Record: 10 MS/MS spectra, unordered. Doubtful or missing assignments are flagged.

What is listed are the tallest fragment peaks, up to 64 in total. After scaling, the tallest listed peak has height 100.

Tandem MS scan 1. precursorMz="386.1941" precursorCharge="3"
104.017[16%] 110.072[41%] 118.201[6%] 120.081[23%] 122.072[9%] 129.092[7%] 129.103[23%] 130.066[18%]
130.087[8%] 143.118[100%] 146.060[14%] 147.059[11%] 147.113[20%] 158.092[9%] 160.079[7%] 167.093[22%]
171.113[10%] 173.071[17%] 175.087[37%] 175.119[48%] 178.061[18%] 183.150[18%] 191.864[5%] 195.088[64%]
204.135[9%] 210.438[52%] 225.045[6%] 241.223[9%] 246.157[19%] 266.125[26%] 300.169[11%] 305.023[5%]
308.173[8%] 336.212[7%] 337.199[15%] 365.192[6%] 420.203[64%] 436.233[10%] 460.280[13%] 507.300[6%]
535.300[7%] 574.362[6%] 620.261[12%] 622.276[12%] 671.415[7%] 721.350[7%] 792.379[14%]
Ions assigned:
y1	175.119
y2	246.157
y3	420.203
y4	622.276
y5	721.350
y6	792.379
b2	171.113
b4	365.192
b5	436.233
b6	535.300
y1-NH3	158.092
a2	143.118
a4	337.199
int. GHA	266.125
int. LGH	308.173
imm. H	110.072
Assignment: GLGHAVW[+15.9949]C[+71.0371]AR, 0.40; alternatively something unlisted, 0.60

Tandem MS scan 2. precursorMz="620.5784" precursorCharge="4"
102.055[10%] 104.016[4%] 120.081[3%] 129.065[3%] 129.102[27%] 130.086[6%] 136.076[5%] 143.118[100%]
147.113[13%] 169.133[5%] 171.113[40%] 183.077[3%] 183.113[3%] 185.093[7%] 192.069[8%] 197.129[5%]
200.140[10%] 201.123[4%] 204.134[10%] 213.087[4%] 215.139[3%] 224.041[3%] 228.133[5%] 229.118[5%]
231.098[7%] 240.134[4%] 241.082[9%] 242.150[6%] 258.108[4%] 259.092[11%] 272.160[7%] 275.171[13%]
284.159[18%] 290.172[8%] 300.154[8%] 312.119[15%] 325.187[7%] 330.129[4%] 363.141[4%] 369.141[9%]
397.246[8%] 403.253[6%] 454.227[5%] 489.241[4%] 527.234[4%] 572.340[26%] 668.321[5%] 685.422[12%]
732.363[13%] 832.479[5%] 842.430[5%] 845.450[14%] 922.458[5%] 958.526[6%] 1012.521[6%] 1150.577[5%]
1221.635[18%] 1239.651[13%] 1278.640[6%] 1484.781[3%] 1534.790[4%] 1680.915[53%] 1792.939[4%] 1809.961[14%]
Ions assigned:
y1	147.113
y2	290.172
y3	403.253
y12	1484.781
y14	1680.915
y15	1809.961
b2	171.113
b3	300.154
y1-H2O	129.102
y1-NH3	130.086
y15-NH3	1792.939
a2	143.118
a3	272.160
int. AGI	242.150
int. EAG	258.108
int. EEA-H2O	312.119
int. EEA	330.129
imm. E	102.055
Assignment: AVEEAGIEPVDRPEIDVEKIE(+14.02)K, 0.40; alternatively something unlisted, 0.60

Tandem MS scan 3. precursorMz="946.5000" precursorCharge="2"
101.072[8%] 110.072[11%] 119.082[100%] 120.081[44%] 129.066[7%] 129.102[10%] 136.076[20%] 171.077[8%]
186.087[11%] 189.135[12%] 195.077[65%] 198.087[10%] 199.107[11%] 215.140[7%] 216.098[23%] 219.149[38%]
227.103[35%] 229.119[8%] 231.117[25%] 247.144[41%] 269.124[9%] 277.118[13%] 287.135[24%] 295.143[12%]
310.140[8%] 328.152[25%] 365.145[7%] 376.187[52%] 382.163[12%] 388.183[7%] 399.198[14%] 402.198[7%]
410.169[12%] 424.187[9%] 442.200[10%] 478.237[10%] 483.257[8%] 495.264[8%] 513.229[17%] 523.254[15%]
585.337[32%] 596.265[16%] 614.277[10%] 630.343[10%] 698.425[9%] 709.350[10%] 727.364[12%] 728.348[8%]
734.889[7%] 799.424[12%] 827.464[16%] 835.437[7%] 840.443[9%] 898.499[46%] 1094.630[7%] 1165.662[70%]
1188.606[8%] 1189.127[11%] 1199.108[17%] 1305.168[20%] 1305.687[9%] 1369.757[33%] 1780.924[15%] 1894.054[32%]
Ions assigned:
y1	189.135
y5	585.337
y6	698.425
y7	827.464
y8	898.499
y11	1165.662
y13	1369.757
b2	247.144
b3	376.187
b4	523.254
y2-NH3	287.135
a2	219.149
a4	495.264
int. EFF	424.187
imm. F	120.081
Assignment: FVEFFGPGIAELPLADR(+14.02), 0.85; alternatively FVEFFGPGIAELPLAD(+14.02)R, 0.05
These differ only in where the modification sits.

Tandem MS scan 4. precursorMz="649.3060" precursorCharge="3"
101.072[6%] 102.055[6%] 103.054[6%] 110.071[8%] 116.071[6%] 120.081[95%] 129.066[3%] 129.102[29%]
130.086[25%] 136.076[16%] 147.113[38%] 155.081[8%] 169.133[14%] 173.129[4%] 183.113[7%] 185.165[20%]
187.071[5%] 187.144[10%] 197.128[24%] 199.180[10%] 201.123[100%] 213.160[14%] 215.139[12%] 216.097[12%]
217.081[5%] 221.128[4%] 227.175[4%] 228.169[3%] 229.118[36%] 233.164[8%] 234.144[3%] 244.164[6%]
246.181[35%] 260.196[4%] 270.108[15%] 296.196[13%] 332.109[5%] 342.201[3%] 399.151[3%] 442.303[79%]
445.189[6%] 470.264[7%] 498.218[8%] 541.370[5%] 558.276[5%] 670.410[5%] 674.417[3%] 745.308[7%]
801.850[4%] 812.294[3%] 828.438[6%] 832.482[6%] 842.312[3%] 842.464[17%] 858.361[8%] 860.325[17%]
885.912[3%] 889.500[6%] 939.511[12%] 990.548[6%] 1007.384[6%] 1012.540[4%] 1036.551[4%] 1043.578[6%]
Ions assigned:
y1	147.113
y2	260.196
y6	670.410
y8	842.464
y9	939.511
y9²⁺	470.264
b2	229.118
b3	342.201
b6	745.308
b7	860.325
b8	1007.384
y1-H2O	129.102
y1-NH3	130.086
b7-H2O	842.312
a2	201.123
int. PG	155.081
int. VP-CO	169.133
int. VI-CO	185.165
int. VP	197.128
int. LL-CO	199.180
int. VI	213.160
int. LL	227.175
int. PGD	270.108
int. VPV	296.196
imm. F	120.081
imm. Y	136.076
Assignment: DLLSEYDFPGDDVPVIK, carrying an aluminium ion in place of three protons (+23.958 Da) at an undetermined site, 0.90

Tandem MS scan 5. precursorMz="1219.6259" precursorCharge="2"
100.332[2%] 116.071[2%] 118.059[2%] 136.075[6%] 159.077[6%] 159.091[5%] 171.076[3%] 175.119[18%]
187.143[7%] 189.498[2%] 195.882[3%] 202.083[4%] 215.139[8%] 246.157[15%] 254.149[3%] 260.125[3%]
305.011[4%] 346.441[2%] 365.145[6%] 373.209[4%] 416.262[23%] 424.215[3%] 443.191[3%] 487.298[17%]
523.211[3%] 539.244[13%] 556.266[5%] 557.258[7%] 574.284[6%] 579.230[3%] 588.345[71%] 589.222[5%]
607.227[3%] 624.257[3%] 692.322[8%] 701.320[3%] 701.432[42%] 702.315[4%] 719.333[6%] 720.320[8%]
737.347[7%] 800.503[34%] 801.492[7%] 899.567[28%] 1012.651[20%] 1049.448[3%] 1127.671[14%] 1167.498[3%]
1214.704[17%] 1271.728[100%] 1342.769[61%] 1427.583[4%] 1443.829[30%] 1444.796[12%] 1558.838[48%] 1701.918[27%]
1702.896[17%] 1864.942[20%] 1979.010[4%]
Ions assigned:
y1	175.119
y2	246.157
y4	416.262
y5	487.298
y6	588.345
y7	701.432
y8	800.503
y9	899.567
y10	1012.651
y11	1127.671
y12	1214.704
y13	1271.728
y14	1342.769
y15	1443.829
y16	1558.838
y17	1701.918
y18	1864.942
y19	1979.010
b2	215.139
b4	373.209
b6	574.284
b7	737.347
b3-H2O	254.149
b6-H2O	556.266
b6-NH3	557.258
b7-H2O	719.333
b7-NH3	720.320
a2	187.143
int. TG	159.077
int. SN	202.083
int. TGT	260.125
int. SNY	365.145
imm. Y	136.075
Assignment: ITGTSNYE(+14.02)DTAGSDIVVITAGIAR, 0.90

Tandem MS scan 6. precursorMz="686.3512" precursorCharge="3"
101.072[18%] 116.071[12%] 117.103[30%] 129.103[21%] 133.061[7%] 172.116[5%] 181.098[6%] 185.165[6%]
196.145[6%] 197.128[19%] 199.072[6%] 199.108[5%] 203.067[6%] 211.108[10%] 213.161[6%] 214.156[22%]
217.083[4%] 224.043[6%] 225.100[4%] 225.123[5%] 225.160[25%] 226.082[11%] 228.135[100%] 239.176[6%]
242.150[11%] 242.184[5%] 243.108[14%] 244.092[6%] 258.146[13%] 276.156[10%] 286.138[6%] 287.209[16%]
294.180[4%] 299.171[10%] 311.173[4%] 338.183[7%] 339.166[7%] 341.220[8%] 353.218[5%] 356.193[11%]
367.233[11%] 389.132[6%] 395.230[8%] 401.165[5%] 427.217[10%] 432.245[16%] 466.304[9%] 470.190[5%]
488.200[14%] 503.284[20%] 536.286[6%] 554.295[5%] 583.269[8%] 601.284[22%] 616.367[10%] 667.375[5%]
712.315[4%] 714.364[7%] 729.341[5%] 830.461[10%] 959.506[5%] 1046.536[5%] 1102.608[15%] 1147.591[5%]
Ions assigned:
y2	276.156
y4	432.245
y5	503.284
y6	616.367
y8	830.461
y9	959.506
y10	1046.536
y11	1147.591
b2	243.108
b3	356.193
b5	554.295
b6	667.375
y1-H2O	129.103
y2-H2O	258.146
b2-H2O	225.100
b2-NH3	226.082
b3-H2O	338.183
b3-NH3	339.166
b5-H2O	536.286
a1	101.072
int. AGV	228.135
int. LAG	242.150
int. GVE	286.138
int. LAGV	341.220
int. PTID	427.217
Assignment: QNLPTIDQTSEE(+14.02)ALAGVEK, 0.85; alternatively something unlisted, 0.15

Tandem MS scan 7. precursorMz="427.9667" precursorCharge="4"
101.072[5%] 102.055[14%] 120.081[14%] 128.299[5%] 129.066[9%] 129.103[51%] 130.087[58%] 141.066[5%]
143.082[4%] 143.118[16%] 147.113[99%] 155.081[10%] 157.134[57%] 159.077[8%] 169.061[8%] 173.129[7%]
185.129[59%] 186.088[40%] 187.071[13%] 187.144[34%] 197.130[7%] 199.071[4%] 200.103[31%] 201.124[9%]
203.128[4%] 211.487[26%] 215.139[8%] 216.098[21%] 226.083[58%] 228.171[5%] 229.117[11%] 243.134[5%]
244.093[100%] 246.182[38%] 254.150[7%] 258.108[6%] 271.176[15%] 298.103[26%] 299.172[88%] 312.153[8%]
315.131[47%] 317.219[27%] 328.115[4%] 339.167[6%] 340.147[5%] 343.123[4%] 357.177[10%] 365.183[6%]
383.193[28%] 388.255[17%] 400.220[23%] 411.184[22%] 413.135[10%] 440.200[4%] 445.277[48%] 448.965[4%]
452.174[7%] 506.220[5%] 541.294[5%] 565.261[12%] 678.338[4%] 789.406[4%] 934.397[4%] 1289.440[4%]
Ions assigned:
y1	147.113
y2	246.182
y3	317.219
y4	388.255
y5	445.277
b2	185.129
b3	299.172
b4	452.174
b5	565.261
b6	678.338
y1-H2O	129.103
y1-NH3	130.087
y2-H2O	228.171
a2	157.134
a3	271.176
int. GA-CO	101.072
int. GA	129.066
int. TG-H2O	141.066
int. AA	143.082
int. TG	159.077
int. AN	186.088
int. DA	187.071
int. GAA	200.103
int. LD-CO	201.124
int. NT	216.098
int. LD	229.117
int. DAA	258.108
Assignment: LANEILDAANNTGAAVK and an aluminium ion in place of three protons (+23.958 Da), position not fixed by the fragments, 0.90

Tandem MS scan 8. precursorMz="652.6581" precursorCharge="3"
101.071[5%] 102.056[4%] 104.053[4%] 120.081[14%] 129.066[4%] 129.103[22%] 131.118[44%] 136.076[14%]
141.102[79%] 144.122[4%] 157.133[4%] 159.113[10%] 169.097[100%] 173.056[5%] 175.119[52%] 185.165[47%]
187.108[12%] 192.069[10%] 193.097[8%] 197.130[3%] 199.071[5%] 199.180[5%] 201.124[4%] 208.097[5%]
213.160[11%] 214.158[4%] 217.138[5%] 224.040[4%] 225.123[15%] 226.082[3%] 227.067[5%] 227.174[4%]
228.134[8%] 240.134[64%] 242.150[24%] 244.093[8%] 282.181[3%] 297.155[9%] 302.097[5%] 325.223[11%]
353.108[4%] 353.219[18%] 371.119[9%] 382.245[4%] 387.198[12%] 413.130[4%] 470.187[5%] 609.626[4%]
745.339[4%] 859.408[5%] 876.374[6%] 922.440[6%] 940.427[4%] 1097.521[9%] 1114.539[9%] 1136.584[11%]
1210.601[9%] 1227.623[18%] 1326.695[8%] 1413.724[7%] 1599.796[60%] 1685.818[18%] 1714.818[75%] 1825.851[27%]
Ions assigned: -
Assignment: unknown

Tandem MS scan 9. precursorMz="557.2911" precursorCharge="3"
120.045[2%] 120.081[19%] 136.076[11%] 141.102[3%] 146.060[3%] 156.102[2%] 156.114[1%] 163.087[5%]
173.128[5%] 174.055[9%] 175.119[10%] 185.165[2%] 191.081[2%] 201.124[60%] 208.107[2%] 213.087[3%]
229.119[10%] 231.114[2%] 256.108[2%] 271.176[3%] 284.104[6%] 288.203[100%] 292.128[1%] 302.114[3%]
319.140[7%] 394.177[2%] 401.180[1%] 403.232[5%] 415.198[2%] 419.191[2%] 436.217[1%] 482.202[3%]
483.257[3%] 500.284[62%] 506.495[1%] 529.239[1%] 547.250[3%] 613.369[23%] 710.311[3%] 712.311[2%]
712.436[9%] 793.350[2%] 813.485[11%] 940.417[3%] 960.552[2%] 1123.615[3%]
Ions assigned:
y1	175.119
y2	288.203
y3	403.232
y4	500.284
y5	613.369
y6	712.436
y7	813.485
y8	960.552
y9	1123.615
b2	229.119
b3	419.191
b4	547.250
b5	710.311
y2-NH3	271.176
y4-NH3	483.257
b3-H2O	401.180
b4-H2O	529.239
b7-H2O	940.417
a2	201.124
int. PD	213.087
int. QY	292.128
int. W(+3.99)Q	319.140
int. W(+3.99)QY	482.202
imm. F	120.081
imm. Y	136.076
Assignment: DIW(+3.99)QYFTVLPDIR, 0.90

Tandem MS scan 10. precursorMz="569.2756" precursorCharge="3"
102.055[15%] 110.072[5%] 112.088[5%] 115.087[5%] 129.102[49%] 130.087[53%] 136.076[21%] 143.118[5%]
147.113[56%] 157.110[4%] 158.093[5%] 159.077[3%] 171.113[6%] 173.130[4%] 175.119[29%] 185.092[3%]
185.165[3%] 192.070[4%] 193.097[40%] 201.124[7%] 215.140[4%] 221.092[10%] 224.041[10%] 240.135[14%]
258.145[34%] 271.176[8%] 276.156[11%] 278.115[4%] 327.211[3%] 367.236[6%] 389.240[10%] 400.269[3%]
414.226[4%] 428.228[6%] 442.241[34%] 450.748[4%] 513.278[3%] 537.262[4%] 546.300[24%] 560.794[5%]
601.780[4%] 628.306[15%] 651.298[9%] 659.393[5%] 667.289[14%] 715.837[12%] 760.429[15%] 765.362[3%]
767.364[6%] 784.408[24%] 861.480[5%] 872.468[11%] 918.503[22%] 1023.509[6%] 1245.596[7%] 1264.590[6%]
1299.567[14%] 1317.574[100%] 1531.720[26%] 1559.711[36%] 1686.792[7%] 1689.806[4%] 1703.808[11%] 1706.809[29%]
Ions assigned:
y1	147.113
y2	276.156
y3	389.240
y10	1264.590
b3	327.211
b4	442.241
b5	513.278
b6	628.306
b7	784.408
b8²⁺	428.228
b9²⁺	537.262
b10²⁺	601.780
b11	1317.574
b12²⁺	715.837
b13	1559.711
y1-H2O	129.102
y1-NH3	130.087
y2-H2O	258.145
b11-H2O	1299.567
a13	1531.720
int. AV-CO	143.118
int. AV	171.113
imm. E	102.055
imm. R-NH3	112.088
Assignment: RAVDADRAW(+31.99)EDLEK, 0.90

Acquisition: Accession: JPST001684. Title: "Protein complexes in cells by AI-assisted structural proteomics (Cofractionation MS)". The sample was obtained from Bacillus subtilis subsp. subtilis str. 168. The protease used was trypsin. The instrument in this experiment was Q Exactive.